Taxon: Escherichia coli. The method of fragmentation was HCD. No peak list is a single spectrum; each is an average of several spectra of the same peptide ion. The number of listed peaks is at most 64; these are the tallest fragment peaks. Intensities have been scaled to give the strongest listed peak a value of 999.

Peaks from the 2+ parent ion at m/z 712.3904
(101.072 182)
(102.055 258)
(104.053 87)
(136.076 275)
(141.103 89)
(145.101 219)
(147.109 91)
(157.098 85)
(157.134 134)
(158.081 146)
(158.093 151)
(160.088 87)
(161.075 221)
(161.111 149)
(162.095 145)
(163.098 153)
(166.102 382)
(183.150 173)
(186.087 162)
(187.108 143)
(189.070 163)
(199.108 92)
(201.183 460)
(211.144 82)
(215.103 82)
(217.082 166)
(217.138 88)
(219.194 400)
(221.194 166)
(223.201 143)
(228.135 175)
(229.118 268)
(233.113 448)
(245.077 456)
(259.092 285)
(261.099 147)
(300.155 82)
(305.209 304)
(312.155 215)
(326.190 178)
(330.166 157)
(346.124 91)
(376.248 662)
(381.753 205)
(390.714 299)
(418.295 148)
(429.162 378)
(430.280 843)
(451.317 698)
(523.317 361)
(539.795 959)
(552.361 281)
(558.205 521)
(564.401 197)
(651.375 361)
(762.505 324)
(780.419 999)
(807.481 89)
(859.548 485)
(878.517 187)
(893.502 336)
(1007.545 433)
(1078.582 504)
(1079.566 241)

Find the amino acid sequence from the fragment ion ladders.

Precursor: m/z 712.3904; charge: 2+; neutral mass: 1422.766 Da.

From a start of one proton (1.007), the b ions read from the N-terminal end:
b1 376.248: +375.241 = A with the terminal +304.21
b2 523.317: +147.069 = F
b3 651.375: +128.058 = Q
b4 780.419: +129.044 = E
b5 893.502: +113.083 = L/I
b6 1007.545: +114.043 = N
b7 1078.582: +71.037 = A
Remaining mass between the last b ion and MH+ - H2O: 327.18 = a gap, not read here

Putting the steps together: (+304.21)-AFQELNA[gap 327.18]. This is not a full sequence. Any L could be I.

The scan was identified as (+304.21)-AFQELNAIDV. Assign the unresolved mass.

327.18 = IDV (calculated 327.179)
The peptide's calculated mass is 1422.766 Da.

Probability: 99%
Assigned peaks:
- b4, 780.419
- b1, 376.248
- b7, 1078.582
- y2, 233.113
- b6, 1007.545
- b2, 523.317
- b3, 651.375
- b5, 893.502
- tag ion, 305.209
- imm. E, 102.055
- imm. Q, 101.072
- internal AID, 300.155
- y2-18, 215.103